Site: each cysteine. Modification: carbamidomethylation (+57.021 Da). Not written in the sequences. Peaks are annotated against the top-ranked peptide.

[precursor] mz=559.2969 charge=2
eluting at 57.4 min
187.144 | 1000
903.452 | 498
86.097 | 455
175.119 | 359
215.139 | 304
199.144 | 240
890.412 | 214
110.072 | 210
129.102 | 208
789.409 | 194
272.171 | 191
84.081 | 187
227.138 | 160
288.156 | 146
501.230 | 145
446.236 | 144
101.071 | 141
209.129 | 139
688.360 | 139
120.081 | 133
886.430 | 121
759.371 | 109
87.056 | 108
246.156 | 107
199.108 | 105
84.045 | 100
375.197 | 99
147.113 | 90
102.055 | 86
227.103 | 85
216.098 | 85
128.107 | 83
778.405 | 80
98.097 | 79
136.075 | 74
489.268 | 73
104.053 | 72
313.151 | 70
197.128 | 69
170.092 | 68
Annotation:
ion	m/z
immonium E-H2O	84.045
immonium L/I	86.097
immonium N	87.056
immonium E	102.055
y1	175.119
a2	187.144
b2-H2O	197.128
b2	215.139
int. NT	216.098
y3	375.197
y4	446.236
y6	688.360
y7	789.409
y8-NH3	886.430
y8	903.452
Possible identities:
#1 TLNTELAAER | 0.99
Modifications: none; Formula: C46H80N14O18; Monoisotopic mass: 1116.5775 Da; Mass error: +1.6 ppm; Backbone bonds with an ion: 6 of 9; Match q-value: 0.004; From protein: Myosin-10 (Myh10, Q61879); Position in protein: 1768-1777; Organism: Mus musculus; Peptide ends: one end was not made by the enzyme; Order taken from the database: T1-L2, E5-L6, A8-E9

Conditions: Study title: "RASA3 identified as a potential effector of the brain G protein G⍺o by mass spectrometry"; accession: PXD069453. The sample is from Mus musculus. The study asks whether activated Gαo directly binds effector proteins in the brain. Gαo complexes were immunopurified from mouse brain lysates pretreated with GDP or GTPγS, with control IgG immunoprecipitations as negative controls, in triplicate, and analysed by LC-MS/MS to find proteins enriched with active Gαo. Sample details: material: whole brain lysate immunoprecipitate; treatment: control IgG IP; extract: gel plug in-gel tryptic digest. Digestion: trypsin. Mass spectrometer: Q Exactive Plus. Fragmentation method: HCD.